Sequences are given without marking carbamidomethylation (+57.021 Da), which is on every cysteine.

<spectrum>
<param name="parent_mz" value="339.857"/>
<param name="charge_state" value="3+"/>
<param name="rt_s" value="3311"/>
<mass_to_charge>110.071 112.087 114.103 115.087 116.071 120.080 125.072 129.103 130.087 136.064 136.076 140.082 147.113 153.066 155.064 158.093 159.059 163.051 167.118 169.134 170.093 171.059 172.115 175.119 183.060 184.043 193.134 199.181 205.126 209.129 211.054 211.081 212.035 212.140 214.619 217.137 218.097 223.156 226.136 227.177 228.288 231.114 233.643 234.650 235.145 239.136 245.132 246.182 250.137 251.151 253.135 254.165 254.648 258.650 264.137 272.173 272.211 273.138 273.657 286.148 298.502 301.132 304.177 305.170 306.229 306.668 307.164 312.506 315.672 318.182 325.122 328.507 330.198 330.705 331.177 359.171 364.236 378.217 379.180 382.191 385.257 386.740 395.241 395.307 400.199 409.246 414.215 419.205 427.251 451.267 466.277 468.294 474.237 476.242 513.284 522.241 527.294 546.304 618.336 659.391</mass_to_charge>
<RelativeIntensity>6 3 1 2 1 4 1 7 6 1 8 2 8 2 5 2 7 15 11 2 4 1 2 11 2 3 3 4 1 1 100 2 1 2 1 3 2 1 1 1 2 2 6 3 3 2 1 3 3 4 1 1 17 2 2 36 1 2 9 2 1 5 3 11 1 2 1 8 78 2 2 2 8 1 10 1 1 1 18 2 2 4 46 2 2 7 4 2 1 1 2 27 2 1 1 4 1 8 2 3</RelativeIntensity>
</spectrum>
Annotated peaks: 147.11 [y1 +K], 246.18 [y2 +V], 409.25 [y3 +Y], 205.13 [y3^2], 546.30 [y4 +H], 273.66 [y4^2], 659.39 [y5 +L], 330.20 [y5^2], 386.74 [y6^2 +L], 359.17 [b3 +NML], 129.10 [y1-H2O], 130.09 [y1-NH3], 218.10 [a2], 331.18 [a3], 110.07 [immonium H], 136.08 [immonium Y]
First choice: NMLLHYVK (prob. 90%)
Modifications: none
Calculated mass: 1016.5477 Da
Intensity explained: 15%
Bond coverage: 6 of 7
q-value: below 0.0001
Precursor neutral mass: 1016.549 Da
Stretches of unproven order: N1-M2

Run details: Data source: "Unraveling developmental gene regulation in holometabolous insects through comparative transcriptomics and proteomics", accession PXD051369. The sample was obtained from Bombyx mori. Conditions of this sample: material: whole animal; time: pupa, day 3 post-pupation; stage: pupa. The digest was prepared with trypsin. The peptide ions were fragmented by HCD; the mass spectrometer was Orbitrap Exploris 480.